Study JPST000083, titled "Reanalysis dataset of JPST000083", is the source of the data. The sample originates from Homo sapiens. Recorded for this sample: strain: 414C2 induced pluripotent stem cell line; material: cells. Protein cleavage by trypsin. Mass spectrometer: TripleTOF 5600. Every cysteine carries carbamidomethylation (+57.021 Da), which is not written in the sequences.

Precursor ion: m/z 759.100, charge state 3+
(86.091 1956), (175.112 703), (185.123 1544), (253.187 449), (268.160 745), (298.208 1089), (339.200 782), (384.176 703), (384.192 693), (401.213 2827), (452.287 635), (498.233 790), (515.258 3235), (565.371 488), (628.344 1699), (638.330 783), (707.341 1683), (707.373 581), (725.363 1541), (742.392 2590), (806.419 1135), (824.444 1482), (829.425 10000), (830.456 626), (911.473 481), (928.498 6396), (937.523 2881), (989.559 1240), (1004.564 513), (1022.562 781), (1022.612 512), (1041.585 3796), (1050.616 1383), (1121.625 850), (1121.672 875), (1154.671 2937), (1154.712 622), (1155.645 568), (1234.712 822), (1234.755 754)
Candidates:
1. IAIPGLAGAGNSVLLVSNLNPER 99%
Calculated mass: 2274.2696 Da; Share of listed intensity explained: 68%; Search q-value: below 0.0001; From protein: Polypyrimidine tract-binding protein 1 (PTBP1, P26599); Residues whose order the peaks leave open: I1-I3, P4-G5, A7-S12, P21-R23
Annotated peaks:
(86.091 1956) <n/a>, (175.112 703) <n/a>, (185.123 1544) <n/a>, (253.187 449) <n/a>, (268.160 745) <n/a>, (298.208 1089) <b3>, (339.200 782) <n/a>, (384.176 703) <n/a>, (384.192 693) <y3-17>, (401.213 2827) <y3>, (452.287 635) <b5>, (498.233 790) <y4-17>, (515.258 3235) <y4>, (565.371 488) <b6>, (628.344 1699) <y5>, (638.330 783) <n/a>, (707.341 1683) <n/a>, (707.373 581) <n/a>, (725.363 1541) <y6-17>, (742.392 2590) <y6>, (806.419 1135) <n/a>, (824.444 1482) <n/a>, (829.425 10000) <y7>, (830.456 626) <n/a>, (911.473 481) <y8-17>, (928.498 6396) <y8>, (937.523 2881) <n/a>, (989.559 1240) <y20(2+)>, (1004.564 513) <b12-18>, (1022.562 781) <b12>, (1022.612 512) <n/a>, (1041.585 3796) <y9>, (1050.616 1383) <n/a>, (1121.625 850) <b13>, (1121.672 875) <n/a>, (1154.671 2937) <y10>, (1154.712 622) <n/a>, (1155.645 568) <n/a>, (1234.712 822) <b14>, (1234.755 754) <n/a>